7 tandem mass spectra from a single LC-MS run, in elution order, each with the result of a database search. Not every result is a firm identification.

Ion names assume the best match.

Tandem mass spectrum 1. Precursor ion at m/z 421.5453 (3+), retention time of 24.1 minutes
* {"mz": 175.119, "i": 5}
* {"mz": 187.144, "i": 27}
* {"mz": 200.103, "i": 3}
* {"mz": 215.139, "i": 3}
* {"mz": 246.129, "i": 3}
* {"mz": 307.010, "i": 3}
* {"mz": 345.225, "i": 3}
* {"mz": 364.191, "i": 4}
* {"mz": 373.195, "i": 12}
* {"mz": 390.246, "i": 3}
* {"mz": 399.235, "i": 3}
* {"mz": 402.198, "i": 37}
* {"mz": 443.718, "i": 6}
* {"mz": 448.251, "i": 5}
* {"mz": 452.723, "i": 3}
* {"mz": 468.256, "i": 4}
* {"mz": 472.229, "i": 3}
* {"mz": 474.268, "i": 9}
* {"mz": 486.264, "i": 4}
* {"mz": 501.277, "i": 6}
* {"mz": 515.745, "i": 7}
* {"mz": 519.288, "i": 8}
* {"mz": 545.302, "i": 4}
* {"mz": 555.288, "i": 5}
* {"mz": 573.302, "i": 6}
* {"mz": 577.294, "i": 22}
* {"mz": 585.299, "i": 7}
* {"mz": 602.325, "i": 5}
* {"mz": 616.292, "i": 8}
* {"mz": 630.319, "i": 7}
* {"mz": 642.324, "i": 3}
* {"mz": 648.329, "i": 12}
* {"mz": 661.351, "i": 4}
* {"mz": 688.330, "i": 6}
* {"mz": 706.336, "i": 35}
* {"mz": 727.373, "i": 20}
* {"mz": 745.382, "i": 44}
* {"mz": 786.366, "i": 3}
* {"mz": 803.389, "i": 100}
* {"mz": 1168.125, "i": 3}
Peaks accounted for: 175.119 (y1), 448.251 (y3), 577.294 (y4), 706.336 (y5), 803.389 (y6), 402.198 (y6++), 452.723 (y7++), 215.139 (b2), 688.330 (y5-H2O), 786.366 (y6-NH3), 443.718 (y7-H2O++), 472.229 (y8-H2O++), 515.745 (y9-H2O++), 187.144 (a2)
Interpretation: TLSGTPEESK[Carboxymethyl]R
Confidence: 0.55
Runners-up: n/a

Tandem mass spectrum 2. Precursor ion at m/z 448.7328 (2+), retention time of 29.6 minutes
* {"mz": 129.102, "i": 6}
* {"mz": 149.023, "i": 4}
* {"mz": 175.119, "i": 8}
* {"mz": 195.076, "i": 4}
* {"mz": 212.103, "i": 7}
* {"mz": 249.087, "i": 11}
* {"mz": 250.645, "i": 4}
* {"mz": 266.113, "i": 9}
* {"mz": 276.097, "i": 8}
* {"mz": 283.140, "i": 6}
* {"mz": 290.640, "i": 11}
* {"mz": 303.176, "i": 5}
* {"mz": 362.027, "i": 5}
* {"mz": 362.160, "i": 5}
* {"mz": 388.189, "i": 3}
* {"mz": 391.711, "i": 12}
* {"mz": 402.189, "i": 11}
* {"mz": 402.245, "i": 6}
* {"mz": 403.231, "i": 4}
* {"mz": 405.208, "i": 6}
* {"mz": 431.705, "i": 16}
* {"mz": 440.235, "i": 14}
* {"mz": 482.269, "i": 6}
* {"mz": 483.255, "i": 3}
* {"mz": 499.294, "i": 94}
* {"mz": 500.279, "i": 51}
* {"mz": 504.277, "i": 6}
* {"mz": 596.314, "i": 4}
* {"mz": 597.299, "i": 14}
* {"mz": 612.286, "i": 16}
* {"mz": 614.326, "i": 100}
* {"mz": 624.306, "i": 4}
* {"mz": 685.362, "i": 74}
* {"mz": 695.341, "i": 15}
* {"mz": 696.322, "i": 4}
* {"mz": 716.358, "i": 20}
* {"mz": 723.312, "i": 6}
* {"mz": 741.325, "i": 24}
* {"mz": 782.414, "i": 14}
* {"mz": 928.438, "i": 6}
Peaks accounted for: 175.119 (y1), 403.231 (y3), 500.279 (y4), 250.645 (y4++), 614.326 (y5), 685.362 (y6), 782.414 (y7), 391.711 (y7++), 212.103 (b2), 283.140 (b3), 482.269 (y4-H2O), 483.255 (y4-NH3), 597.299 (y5-NH3), 195.076 (b2-NH3), 266.113 (b3-NH3)
Interpretation: NPANPVQ[Deamidated]R
Confidence: 0.65
Runners-up: NPAN[Deamidated]PVQR (0.05)

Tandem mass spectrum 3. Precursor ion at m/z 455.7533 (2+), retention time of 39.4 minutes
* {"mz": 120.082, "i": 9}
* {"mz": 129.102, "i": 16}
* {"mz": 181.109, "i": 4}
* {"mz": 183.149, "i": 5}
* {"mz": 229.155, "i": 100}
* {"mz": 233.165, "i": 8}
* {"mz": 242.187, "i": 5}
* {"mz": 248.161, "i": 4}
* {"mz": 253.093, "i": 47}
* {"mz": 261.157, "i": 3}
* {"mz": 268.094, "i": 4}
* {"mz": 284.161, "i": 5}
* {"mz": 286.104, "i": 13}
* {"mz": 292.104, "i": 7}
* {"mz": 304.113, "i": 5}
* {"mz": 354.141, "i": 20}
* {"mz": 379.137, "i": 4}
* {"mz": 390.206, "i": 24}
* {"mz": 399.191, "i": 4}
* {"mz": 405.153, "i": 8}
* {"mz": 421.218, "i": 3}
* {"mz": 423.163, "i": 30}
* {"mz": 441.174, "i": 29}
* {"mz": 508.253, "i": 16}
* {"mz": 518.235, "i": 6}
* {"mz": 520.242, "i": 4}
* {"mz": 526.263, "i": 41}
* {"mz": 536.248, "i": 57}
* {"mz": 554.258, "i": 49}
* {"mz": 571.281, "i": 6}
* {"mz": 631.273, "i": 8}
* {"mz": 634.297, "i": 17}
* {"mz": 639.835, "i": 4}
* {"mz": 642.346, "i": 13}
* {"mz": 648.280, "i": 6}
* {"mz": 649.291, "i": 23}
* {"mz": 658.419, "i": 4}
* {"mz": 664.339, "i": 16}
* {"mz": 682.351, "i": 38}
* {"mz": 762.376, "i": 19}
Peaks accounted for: 229.155 (y2), 658.419 (y6), 253.093 (b2), 354.141 (b3), 441.174 (b4), 554.258 (b5), 682.351 (b6), 390.206 (b7++), 423.163 (b4-H2O), 536.248 (b5-H2O), 664.339 (b6-H2O), 762.376 (b7-NH3), 526.263 (a5), 242.187 (int. LK), 286.104 (int. DTS-H2O), 304.113 (int. DTS)
Interpretation: HDTSLKPI
Confidence: 0.99
Runners-up: n/a

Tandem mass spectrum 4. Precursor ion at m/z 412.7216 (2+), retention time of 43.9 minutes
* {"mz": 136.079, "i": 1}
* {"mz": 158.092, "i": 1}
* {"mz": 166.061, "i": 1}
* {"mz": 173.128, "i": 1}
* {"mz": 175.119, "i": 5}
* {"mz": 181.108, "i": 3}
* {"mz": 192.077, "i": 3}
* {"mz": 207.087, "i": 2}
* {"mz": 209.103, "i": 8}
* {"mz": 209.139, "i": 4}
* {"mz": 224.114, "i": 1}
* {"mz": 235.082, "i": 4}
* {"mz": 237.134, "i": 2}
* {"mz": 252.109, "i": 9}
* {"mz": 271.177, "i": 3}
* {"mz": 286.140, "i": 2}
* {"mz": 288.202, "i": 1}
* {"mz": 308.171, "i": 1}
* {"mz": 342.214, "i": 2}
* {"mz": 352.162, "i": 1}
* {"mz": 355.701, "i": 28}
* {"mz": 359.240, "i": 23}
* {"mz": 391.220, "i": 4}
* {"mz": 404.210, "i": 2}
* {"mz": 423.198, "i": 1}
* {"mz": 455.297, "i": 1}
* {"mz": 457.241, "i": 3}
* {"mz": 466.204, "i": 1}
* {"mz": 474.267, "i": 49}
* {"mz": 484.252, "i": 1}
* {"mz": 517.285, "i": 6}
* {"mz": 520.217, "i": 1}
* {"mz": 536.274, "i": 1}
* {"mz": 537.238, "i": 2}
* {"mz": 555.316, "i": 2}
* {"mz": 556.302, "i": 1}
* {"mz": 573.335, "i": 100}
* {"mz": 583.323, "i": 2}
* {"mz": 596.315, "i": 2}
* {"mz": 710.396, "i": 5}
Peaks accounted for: 175.119 (y1), 288.202 (y2), 359.240 (y3), 474.267 (y4), 573.335 (y5), 710.396 (y6), 355.701 (y6++), 252.109 (b2), 466.204 (b4), 537.238 (b5), 158.092 (y1-NH3), 271.177 (y2-NH3), 342.214 (y3-NH3), 457.241 (y4-NH3), 224.114 (a2), 404.210 (p-NH3++), 209.139 (int. HV-CO), 237.134 (int. HV), 286.140 (int. VDA), 352.162 (int. HVD), 423.198 (int. HVDA)
Interpretation: [Carbamyl]-AHVDALR
Confidence: 0.90
Runners-up: n/a

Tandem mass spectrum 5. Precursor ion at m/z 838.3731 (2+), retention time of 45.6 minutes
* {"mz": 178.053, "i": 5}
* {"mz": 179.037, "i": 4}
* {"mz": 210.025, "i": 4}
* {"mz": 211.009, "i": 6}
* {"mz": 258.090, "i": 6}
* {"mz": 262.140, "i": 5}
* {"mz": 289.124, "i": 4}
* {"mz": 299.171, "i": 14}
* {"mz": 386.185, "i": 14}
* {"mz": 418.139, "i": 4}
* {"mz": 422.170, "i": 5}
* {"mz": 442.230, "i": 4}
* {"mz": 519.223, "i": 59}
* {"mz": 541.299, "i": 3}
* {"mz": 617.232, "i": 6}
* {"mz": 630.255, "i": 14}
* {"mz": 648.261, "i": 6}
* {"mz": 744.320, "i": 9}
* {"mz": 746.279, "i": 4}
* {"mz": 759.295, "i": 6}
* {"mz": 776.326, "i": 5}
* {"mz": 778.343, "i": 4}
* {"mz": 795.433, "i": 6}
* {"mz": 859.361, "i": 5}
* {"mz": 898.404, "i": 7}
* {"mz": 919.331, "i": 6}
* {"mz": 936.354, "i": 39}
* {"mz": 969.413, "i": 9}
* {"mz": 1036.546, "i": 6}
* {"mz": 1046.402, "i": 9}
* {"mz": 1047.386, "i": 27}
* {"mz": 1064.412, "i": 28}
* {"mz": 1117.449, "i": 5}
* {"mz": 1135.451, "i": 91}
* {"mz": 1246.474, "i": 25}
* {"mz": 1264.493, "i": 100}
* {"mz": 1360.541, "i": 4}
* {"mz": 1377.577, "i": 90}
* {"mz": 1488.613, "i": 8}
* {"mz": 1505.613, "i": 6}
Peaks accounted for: 262.140 (y2), 422.170 (y3), 519.223 (y4), 648.261 (y5), 776.326 (y6), 936.354 (y7), 1064.412 (y8), 1135.451 (y9), 1264.493 (y10), 1377.577 (y11), 299.171 (b3), 541.299 (b5), 630.255 (y5-H2O), 759.295 (y6-NH3), 919.331 (y7-NH3), 1046.402 (y8-H2O), 1047.386 (y8-NH3), 1117.449 (y9-H2O), 1246.474 (y10-H2O), 1360.541 (y11-NH3), 1488.613 (y12-NH3), 744.320 (y12-H2O++), 258.090 (int. PC[Carbamidomethyl]), 386.185 (int. PC[Carbamidomethyl]K), 418.139 (int. C[Carbamidomethyl]QE), 442.230 (int. AQLE)
Interpretation: VAQLEAQC[Carbamidomethyl]QEPC[Carbamidomethyl]KD
Confidence: 0.99
Runners-up: n/a

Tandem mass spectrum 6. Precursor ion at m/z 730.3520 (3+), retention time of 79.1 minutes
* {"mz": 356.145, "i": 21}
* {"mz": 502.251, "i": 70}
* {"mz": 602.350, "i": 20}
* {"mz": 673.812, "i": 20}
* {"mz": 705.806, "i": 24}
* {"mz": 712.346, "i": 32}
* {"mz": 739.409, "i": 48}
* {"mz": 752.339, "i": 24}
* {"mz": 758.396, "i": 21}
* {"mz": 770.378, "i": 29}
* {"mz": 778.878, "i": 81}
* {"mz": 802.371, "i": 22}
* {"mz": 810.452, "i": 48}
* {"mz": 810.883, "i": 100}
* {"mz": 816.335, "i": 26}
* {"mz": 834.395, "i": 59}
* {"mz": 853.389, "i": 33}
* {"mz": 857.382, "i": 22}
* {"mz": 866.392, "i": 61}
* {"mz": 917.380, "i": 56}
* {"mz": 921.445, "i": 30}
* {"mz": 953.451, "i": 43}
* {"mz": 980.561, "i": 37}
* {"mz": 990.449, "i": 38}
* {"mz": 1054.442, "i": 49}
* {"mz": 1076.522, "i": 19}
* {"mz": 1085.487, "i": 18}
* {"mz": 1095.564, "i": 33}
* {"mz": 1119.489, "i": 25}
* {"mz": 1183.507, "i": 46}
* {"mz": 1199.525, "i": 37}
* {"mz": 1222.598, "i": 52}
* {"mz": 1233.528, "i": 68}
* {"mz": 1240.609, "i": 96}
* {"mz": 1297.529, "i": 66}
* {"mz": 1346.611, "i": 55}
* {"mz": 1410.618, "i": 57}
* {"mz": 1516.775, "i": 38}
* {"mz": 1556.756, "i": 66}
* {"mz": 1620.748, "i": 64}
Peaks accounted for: 816.335 (y7), 917.380 (y8), 1054.442 (y9), 1183.507 (y10), 1297.529 (y11), 1410.618 (y12), 705.806 (y12++), 1620.748 (y14), 810.883 (y14++), 953.451 (y17++), 752.339 (y7-CH4SO), 853.389 (y8-CH4SO), 990.449 (y9-CH4SO), 1119.489 (y10-CH4SO), 1233.528 (y11-CH4SO), 1346.611 (y12-CH4SO), 673.812 (y12-CH4SO++), 1556.756 (y14-CH4SO), 778.878 (y14-CH4SO++), 802.371 (y14-NH3++), 866.392 (y15-H2O++), 921.445 (y17-CH4SO++)
Interpretation: SPVGVQ[Deamidated]PILNEHTFC[Carbamidomethyl]AGM[Oxidation]SK
Confidence: 0.75
Runners-up: SPVGVQPILNEHTFC[Carbamidomethyl]AGM[Oxidation]SK picked at isotope +1 (0.10)

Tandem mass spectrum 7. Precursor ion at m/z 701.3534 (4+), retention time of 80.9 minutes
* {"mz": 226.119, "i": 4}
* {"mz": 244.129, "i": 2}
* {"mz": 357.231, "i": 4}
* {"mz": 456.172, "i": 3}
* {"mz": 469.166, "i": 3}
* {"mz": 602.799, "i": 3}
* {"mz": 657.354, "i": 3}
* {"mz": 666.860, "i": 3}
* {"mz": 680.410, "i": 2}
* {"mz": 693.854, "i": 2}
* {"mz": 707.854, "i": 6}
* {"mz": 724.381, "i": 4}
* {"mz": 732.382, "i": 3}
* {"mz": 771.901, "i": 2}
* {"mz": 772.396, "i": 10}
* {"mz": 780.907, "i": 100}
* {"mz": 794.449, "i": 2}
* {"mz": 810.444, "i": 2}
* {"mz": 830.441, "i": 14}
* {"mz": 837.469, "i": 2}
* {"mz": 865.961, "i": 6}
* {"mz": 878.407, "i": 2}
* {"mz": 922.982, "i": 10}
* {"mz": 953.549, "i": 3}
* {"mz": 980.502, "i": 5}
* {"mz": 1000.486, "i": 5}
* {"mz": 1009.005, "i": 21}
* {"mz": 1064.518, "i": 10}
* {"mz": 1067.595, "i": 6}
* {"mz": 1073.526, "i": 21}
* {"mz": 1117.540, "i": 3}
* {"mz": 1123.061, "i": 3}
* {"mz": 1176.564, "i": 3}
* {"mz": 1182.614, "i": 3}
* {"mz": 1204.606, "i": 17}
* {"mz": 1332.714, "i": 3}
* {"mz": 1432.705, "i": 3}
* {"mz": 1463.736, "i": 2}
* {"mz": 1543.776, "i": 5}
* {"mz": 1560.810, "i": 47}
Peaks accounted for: 953.549 (y8), 1067.595 (y9), 1332.714 (y11), 666.860 (y11++), 732.382 (y12++), 1560.810 (y13), 780.907 (y13++), 830.441 (y14++), 865.961 (y15++), 922.982 (y16++), 980.502 (y17++), 1009.005 (y18++), 1073.526 (y19++), 1123.061 (y20++), 244.129 (b2), 657.354 (b6), 1543.776 (y13-NH3), 771.901 (y13-H2O++), 772.396 (y13-NH3++), 1000.486 (y18-NH3++), 1064.518 (y19-H2O++), 226.119 (b2-H2O)
Interpretation: [Carbamyl]-SLLSNVEGDNAVPMQHNNRPTQPLK
Confidence: 0.85
Runners-up: n/a

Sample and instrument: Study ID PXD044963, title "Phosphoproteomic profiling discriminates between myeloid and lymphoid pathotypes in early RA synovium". The sample material stems from Homo sapiens. Pilot study testing whether label-free phosphoproteome and total proteome profiling of small pre-treatment synovial biopsies from treatment-naive early rheumatoid arthritis patients can distinguish histological pathotypes and active kinase signalling. Eight biopsies were analysed, four of lymphoid and four of myeloid pathotype, and phosphosites were also correlated with clinical scores. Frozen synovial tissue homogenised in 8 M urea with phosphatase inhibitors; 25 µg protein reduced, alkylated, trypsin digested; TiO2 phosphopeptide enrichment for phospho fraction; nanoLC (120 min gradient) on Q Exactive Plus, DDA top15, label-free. Recorded for this sample: material: synovial tissue biopsy; clinical group: rheumatoid arthritis, myeloid pathotype; treatment: none (treatment-naive); extract: total proteome. The proteins underwent trypsin digestion.